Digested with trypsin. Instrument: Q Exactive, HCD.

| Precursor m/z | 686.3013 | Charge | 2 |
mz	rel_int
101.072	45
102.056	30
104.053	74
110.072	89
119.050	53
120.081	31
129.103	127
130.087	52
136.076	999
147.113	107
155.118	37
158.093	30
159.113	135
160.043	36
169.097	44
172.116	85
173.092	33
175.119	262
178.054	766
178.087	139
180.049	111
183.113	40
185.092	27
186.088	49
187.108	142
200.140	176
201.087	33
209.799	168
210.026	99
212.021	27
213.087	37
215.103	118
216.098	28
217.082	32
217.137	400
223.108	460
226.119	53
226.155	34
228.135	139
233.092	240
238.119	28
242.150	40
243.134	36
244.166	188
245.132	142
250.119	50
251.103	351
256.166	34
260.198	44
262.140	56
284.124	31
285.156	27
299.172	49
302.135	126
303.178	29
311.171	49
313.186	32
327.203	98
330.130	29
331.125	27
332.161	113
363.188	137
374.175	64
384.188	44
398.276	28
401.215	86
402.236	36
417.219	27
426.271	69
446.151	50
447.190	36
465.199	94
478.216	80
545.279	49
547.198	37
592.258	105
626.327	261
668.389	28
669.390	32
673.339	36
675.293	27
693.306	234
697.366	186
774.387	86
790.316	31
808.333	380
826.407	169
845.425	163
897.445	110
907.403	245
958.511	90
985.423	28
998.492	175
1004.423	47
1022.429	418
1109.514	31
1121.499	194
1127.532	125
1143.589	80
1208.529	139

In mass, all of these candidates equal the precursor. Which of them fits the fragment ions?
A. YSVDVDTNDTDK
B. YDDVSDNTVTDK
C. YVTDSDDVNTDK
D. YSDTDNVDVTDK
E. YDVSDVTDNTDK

Selected: A, YSVDVDTNDTDK. Tally of matched b and y ions: 13 for A, 4 for B, 5 for C, 6 for D and 8 for E.

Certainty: 0.99
Matched peaks:
mz,ion
147.113,y1
262.140,y2
363.188,y3
478.216,y4
592.258,y5
693.306,y6
808.333,y7
907.403,y8
1022.429,y9
1121.499,y10
1208.529,y11
251.103,b2
465.199,b4
129.103,y1-H2O
130.087,y1-NH3
675.293,y6-H2O
790.316,y7-H2O
1004.423,y9-H2O
233.092,b2-H2O
332.161,b3-H2O
447.190,b4-H2O
223.108,a2
284.124,int SVD-H2O
302.135,int SVD
330.130,int DVD
331.125,int DTN
446.151,int DTND
136.076,Y immonium
Looks chimeric with: MLETAEAPQPER (2+, m/z 686.33): y1 175.119, b2 245.132, b3 374.175, y3 401.215, y5 626.327, y6 697.366, y7 826.407, y8 897.445, y9 998.492, y10 1127.532